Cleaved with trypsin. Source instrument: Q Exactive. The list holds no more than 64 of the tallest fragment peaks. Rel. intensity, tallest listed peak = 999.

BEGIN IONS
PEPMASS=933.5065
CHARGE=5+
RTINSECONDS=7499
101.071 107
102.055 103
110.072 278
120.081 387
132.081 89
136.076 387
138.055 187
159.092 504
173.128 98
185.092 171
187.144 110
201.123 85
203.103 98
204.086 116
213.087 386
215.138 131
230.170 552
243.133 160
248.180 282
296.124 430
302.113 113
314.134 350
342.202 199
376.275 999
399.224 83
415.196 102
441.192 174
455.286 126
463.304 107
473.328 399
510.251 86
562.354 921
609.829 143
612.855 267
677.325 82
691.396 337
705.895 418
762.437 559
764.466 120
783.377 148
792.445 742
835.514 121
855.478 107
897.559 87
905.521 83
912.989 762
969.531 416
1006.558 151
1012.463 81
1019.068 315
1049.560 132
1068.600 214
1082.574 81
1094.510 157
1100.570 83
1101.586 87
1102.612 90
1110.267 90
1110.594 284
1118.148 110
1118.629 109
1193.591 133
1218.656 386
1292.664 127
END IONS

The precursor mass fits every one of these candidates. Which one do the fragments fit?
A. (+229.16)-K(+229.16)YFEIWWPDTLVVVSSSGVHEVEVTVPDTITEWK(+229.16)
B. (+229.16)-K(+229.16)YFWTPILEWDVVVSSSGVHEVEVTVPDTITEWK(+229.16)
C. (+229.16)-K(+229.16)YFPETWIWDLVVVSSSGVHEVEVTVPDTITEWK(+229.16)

Pick C, (+229.16)-K(+229.16)YFPETWIWDLVVVSSSGVHEVEVTVPDTITEWK(+229.16).

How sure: near certain
Identified fragments:
102.055: Imm-E
110.072: Imm-H
120.081: Imm-F
136.076: Imm-Y
159.092: Imm-W
173.128: int VT-CO
185.092: int PD-CO
187.144: int TI-CO
201.123: int VT
213.087: int PD
215.138: int TI
230.170: tag ion
296.124: int PDT-H2O
302.113: int WD
314.134: int PDT
376.275: y1
415.196: int IWD
562.354: y2
609.829: y8++
612.855: b6++
691.396: y3
705.895: b7++
762.437: b8++
792.445: y4
855.478: b9++
897.559: b3
905.521: y5
912.989: b10++
969.531: b11++
1019.068: b12++
1049.560: b23+++
1068.600: b13++
1082.574: b24+++
1218.656: y8